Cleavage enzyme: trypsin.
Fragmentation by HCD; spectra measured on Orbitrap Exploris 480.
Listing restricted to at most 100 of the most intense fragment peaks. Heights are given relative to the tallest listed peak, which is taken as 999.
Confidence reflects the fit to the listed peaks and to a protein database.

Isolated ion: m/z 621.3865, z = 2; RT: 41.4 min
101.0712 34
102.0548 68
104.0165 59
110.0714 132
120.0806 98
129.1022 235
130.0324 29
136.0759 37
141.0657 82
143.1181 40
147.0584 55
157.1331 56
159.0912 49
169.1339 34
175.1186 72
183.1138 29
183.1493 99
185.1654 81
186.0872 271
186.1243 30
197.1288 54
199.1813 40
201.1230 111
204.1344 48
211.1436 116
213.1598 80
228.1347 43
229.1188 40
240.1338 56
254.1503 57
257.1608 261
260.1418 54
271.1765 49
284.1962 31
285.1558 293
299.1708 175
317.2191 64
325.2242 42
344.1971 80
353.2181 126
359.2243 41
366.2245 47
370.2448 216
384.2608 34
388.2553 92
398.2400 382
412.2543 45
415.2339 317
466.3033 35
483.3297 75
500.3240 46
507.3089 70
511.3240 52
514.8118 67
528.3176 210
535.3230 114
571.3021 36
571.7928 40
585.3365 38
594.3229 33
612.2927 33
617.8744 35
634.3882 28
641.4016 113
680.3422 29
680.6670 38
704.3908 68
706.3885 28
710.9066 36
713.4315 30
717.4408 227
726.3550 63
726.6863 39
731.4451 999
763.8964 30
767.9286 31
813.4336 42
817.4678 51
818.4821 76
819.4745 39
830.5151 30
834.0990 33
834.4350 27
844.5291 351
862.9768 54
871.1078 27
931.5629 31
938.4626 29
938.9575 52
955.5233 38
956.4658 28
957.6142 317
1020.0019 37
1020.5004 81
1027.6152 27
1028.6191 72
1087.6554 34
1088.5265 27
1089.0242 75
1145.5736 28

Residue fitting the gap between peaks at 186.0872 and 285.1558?
The residue matching the gap of 99.0686 is valine (V), residue mass 99.0684.

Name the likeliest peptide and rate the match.
GGAVLIPVFAIGK, probability 99%

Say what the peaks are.
120.0806 [imm(F)], 129.1022 [y1-H2O], 186.0872 [b3], 186.1243 [y2-H2O], 204.1344 [y2], 228.1347 [internal GAV], 257.1608 [a4], 284.1962 [internal AVL], 285.1558 [b4], 317.2191 [y3], 344.1971 [internal PVF], 366.2245 [y7++], 370.2448 [y4-H2O], 388.2553 [y4], 398.2400 [b5], 415.2339 [internal PVFA], 483.3297 [a6], 511.3240 [b6], 528.3176 [internal PVFAI], 535.3230 [y5], 585.3365 [internal PVFAIG], 634.3882 [y6], 731.4451 [y7], 844.5291 [y8], 957.6142 [y9]

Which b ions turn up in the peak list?
b3, b4, b5 and b6.

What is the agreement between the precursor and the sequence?
Calculation gives m/z 621.3844, hence an error of +3.3 ppm.

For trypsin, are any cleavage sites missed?
Zero missed sites.

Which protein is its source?
Beta-lactamase domain protein (Amuc_1883, B2UN86), residues 235 to 247.